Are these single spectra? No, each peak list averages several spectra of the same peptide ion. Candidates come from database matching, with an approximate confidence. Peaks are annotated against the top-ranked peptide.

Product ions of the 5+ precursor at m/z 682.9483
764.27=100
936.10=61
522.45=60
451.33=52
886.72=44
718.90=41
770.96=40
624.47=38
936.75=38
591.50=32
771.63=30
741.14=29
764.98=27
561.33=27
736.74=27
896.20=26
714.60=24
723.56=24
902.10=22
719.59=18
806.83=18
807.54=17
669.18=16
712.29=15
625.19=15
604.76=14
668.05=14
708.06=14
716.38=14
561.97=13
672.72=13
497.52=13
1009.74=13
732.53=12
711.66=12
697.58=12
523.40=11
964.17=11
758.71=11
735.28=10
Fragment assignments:
451.33  y1
497.52  y6++
522.45  y2
523.40  y2 13C
561.33  y8++
669.18  y10++
697.58  y11++
770.96  y12++
886.72  b13++
936.10  b14++
936.75  y5
1009.74  b15++
Rank 1: [+304.2054]-SGPYGQTFRPDNFVFGQSGAGNNWAK[+304.2054], fairly confident, 90%
Mods: an iTRAQ 8-plex tag on the N-terminus and an iTRAQ 8-plex tag on K26; Explained intensity: 38%; Bonds covered: 9 of 25; Order taken from the database: S1-F13, Q17-S18, G19-A20, N22-W24

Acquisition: Origin (species): Arabidopsis thaliana. Spectra were acquired by CID fragmentation. Fragment m/z values are accurate only to about 0.5.